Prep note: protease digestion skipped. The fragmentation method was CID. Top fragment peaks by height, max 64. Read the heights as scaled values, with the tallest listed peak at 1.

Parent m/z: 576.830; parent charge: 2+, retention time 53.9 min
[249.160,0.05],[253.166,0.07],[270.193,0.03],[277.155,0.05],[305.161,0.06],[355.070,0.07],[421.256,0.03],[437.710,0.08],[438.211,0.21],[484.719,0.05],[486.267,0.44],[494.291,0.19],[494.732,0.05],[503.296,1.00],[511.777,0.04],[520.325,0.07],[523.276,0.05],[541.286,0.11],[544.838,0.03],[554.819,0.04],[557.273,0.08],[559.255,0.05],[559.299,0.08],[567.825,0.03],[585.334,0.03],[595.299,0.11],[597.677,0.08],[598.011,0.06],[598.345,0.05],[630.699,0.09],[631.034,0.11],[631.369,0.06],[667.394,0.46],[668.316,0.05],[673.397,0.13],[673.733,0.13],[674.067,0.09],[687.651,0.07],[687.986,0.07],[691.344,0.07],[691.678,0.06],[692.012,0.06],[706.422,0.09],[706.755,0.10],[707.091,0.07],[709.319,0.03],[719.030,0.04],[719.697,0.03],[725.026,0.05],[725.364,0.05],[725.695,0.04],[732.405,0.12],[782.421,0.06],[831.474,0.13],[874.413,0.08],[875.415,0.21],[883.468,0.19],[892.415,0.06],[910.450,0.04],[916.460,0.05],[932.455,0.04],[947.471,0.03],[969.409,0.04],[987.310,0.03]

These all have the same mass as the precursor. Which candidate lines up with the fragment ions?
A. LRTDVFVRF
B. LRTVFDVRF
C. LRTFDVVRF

Choose A, LRTDVFVRF. How many b and y ions match? 10 for A, 7 for B and 8 for C.

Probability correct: 99%
Fragment ions: 253.166 b(2)-NH3; 270.193 b(2); 305.161 y(2)-NH3; 421.256 y(3); 486.267 b(4); 494.291 b(8)++; 511.777 y(8)-NH3++; 567.825 p-H2O++; 585.334 b(5); 667.394 y(5); 732.405 b(6); 782.421 y(6); 831.474 b(7); 883.468 y(7)